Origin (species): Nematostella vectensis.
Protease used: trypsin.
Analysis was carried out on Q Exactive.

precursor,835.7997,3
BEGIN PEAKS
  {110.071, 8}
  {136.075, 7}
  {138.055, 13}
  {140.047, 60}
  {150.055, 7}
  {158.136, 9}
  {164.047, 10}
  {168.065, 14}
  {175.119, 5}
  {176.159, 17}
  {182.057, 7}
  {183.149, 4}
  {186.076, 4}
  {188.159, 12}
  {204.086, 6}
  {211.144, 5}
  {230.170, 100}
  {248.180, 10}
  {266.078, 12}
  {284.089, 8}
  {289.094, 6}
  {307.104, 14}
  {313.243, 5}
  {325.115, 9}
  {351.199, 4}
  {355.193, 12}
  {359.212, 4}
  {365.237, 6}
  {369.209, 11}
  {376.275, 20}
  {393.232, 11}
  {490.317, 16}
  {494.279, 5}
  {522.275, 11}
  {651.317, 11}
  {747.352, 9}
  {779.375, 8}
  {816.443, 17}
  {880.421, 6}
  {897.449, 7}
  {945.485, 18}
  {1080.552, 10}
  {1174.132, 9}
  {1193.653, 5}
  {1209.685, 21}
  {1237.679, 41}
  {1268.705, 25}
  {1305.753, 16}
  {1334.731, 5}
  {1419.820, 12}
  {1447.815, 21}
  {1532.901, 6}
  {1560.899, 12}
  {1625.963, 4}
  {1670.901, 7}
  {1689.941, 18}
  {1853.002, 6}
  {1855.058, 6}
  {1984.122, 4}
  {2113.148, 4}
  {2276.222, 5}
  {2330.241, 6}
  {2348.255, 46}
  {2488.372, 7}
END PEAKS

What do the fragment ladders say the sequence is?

The precursor sits at m/z 835.7997 with charge 3+, so the neutral mass is 2504.377 Da.

Reading from the C-terminal end, the y series starts at water plus a proton (19.018):
y1 376.275: +357.257 = K(+229.16)
y2 490.317: +114.042 = N
y4 816.443: +326.126 = perhaps Y + Y
y5 945.485: +129.042 = E
y? 1268.705: +323.220 = a stretch that the mass alone does not identify
y? 1625.963: +357.258 = K(+229.16)
y? 1855.058: +229.095 = a gap that may be Q + T (this step gives no order)
y? 2113.148: +258.090 = perhaps E + E
Remainder from the last y ion to MH+: 392.24 = Y with the terminal +229.16

b series read N-terminus first; origin at a proton (1.007):
b1 393.232: +392.225 = Y with the terminal +229.16
b2 522.275: +129.043 = E
b3 651.317: +129.042 = E
b4 779.375: +128.058 = Q
b5 880.421: +101.046 = T
b6 1237.679: +357.258 = K(+229.16)
b7 1334.731: +97.052 = P
b8 1447.815: +113.084 = L/I
b9 1560.899: +113.084 = L/I
b10 1689.941: +129.042 = E
b11 1853.002: +163.061 = Y
Beyond the last b ion, up to the whole peptide (MH+, less water): 634.37 = a stretch that the mass alone does not identify

b 1853.002 plus y 490.317 differs from the neutral mass plus two protons by 163.07 = Y

The peptide [+229.1629]-YEEQTK[+229.1629]PLIEYYNK[+229.1629] is the match, with a theoretical mass of 2504.377 Da. The masses do not tell L from I, so that choice is not read from the ladders.

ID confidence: very high
Ions assigned: 230.17: cleaved tag, 1237.68: b6, 1268.71: y8, 1209.69: a6, 1447.82: b8, 376.28: y1, 1689.94: b10, 945.49: y5, 816.44: y4, 490.32: y2, 1560.90: b9, 1419.82: a8, 522.28: b2, 393.23: b1, 651.32: b3, 779.38: b4, 136.08: Y immonium, 365.24: a1, 1532.90: a9, 1853.00: b11, 1855.06: y11, 880.42: b5, 1334.73: b7, 494.28: a2, 1625.96: y9, 2113.15: y13, 1984.12: y12